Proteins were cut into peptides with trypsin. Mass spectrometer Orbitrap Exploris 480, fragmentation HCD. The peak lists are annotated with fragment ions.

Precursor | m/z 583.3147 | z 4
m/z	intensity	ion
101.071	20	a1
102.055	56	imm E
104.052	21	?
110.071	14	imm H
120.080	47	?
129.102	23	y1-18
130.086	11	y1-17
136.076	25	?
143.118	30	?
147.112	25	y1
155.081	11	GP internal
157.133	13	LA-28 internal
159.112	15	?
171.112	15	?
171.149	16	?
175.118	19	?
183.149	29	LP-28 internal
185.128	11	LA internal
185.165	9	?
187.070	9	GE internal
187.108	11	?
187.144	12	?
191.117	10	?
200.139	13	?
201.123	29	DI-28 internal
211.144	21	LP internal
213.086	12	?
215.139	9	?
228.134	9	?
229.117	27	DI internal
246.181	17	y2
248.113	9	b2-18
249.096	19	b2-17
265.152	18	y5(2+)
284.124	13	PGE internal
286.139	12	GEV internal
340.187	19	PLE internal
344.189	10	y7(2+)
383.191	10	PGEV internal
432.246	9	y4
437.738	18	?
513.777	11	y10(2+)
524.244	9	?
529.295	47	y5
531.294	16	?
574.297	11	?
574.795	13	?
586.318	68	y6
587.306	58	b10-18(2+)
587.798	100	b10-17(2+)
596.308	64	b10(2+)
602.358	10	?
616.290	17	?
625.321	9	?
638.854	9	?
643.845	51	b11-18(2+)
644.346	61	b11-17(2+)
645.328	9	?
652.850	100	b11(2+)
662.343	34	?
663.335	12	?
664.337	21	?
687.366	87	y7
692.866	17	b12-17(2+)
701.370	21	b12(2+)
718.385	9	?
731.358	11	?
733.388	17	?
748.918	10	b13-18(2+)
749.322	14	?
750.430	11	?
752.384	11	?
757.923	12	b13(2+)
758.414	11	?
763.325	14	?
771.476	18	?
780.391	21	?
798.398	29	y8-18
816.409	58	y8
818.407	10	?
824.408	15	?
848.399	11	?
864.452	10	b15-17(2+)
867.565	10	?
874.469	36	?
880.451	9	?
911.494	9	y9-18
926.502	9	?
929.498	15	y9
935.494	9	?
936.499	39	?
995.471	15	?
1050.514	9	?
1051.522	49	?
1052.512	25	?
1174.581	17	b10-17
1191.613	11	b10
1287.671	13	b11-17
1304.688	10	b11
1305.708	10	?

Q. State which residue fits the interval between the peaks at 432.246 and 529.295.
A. The interval measures 97.049 and matches proline (P), residue mass 97.053.

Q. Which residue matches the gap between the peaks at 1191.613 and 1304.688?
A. Gap of 113.075 observed, consistent with residue mass 113.084 for leucine or isoleucine (L/I).

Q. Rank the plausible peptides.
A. QHELALRDIDLPLETGPGEVK [high]
Likely co-fragmented peptide: DKDSVAM(+15.99)LPIMEGSLK/3 at m/z 583.96, with b6 616.290, y6 664.337, b7 763.325, y8 874.469